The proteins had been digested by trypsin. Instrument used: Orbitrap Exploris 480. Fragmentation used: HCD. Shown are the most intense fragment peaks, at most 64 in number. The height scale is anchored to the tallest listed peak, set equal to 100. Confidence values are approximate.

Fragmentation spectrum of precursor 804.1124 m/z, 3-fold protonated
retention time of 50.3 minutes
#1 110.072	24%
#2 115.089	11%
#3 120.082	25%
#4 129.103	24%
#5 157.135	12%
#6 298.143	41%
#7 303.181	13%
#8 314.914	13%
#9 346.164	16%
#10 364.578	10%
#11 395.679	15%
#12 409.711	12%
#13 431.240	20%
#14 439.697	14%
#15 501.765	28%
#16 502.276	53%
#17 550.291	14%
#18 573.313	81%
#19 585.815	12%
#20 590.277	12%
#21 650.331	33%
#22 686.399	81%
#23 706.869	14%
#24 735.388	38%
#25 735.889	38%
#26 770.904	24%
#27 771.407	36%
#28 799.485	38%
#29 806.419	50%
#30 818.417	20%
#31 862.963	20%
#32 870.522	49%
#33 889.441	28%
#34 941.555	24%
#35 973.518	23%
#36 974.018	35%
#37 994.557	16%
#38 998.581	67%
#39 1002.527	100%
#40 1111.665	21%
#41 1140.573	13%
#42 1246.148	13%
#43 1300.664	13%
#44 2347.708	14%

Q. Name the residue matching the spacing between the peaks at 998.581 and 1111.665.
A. The spacing comes out at 113.084. That corresponds to leucine or isoleucine (L/I), residue mass 113.084.

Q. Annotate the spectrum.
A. y2 +QR 303.181; y3 +Q 431.240; y4 +A 502.276; y5 +A 573.313; y6 +L 686.399; y7 +L 799.485; y8 +A 870.522; y9 +A 941.555; y10 +G 998.581; y11 +L 1111.665; b3 +AHH 346.164; b8 889.441; b9 +L 1002.527; b9²⁺ 501.765; b10²⁺ +P 550.291; b11²⁺ +A 585.815; b12²⁺ +E 650.331; b13²⁺ +L 706.869; b14²⁺ +G 735.388; b15²⁺ +A 770.904; b16²⁺ +A 806.419; b17²⁺ +L 862.963; internal PAE 298.143; Imm-H 110.072; Imm-F 120.082; b14²⁺ iso1 735.889; b15²⁺ iso1 771.407

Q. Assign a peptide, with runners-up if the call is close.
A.
#1 AHHPDLFALPAELGAALLAAQQR (confidence 0.99)